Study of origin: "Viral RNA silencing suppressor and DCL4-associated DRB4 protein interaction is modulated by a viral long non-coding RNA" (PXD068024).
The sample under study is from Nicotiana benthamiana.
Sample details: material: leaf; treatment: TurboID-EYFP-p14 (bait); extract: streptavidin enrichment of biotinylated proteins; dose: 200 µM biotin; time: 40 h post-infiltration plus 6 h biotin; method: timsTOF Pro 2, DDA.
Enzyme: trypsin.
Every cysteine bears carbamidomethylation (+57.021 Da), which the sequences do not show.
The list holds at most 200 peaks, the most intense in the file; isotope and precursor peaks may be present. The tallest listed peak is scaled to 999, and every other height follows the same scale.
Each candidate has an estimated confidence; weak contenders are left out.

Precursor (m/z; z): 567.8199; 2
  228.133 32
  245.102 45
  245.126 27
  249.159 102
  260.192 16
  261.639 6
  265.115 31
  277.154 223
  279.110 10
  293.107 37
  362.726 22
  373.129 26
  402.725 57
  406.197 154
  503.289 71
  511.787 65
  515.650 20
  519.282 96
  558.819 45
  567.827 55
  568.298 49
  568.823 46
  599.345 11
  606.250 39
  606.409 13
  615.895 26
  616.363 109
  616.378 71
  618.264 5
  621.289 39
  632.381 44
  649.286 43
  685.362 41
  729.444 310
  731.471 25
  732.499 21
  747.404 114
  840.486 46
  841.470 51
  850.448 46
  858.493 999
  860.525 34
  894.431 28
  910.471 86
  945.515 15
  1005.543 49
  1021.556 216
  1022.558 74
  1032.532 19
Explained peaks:
- 503.289: y(4)
- 616.363: y(5)
- 729.444: y(6)
- 858.493: y(7)
- 1021.556: y(8)
- 277.154: b(2)
- 406.197: b(3)
- 519.282: b(4)
- 599.345: y(5)-NH3
- 840.486: y(7)-H2O
- 841.470: y(7)-NH3
- 249.159: a(2)
- 558.819: prec-H2O 2+
- 567.827: prec 2+
- 228.133: LN internal
- 1022.558: y(8) isotope
Assignment: IYEILNELK
P(correct): 99%
Not ruled out: none
Modified residues: none; Molecular formula: C53H87N11O16; Theoretical neutral mass: 1133.6332 Da; Precursor mass error: -7.0 ppm; Backbone bonds with an ion: 5 of 8; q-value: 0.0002; Neutral mass: 1133.625 Da; Order not shown by the fragments: N6-K9